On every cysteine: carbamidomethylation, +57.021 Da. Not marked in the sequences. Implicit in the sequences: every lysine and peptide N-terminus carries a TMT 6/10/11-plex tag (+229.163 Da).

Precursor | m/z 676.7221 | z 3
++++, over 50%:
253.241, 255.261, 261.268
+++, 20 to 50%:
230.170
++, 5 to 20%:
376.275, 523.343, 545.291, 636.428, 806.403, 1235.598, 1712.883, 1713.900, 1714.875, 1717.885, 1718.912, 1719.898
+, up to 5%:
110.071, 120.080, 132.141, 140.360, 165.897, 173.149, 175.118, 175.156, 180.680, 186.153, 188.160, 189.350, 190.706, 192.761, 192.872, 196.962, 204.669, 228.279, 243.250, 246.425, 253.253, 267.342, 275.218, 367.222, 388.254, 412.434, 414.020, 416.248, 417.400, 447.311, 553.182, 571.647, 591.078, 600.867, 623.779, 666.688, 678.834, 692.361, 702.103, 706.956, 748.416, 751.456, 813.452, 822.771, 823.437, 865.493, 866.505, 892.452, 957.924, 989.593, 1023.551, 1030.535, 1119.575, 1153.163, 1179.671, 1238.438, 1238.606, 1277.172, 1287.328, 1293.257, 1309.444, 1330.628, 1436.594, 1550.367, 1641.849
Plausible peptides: {"WEFNKNDLFK": "90%"}
Chemical formula: C88[13C]12H149N18[15N]3O23
Precursor neutral mass: 2027.144 Da
Order not shown by the fragments: none
Labelled peaks:
230.170 tag ion
376.275 y1
636.428 y3
523.343 y2
545.291 b2
806.403 b4
416.248 b1
751.456 y4
388.254 a1
865.493 y5
692.361 b3
120.080 imm. F
367.222 y4-H2O++

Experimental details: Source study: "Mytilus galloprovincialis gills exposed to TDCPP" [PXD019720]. This one is from Mytilus galloprovincialis. The peptides result from digestion with trypsin. Acquisition was done on LTQ Orbitrap Elite.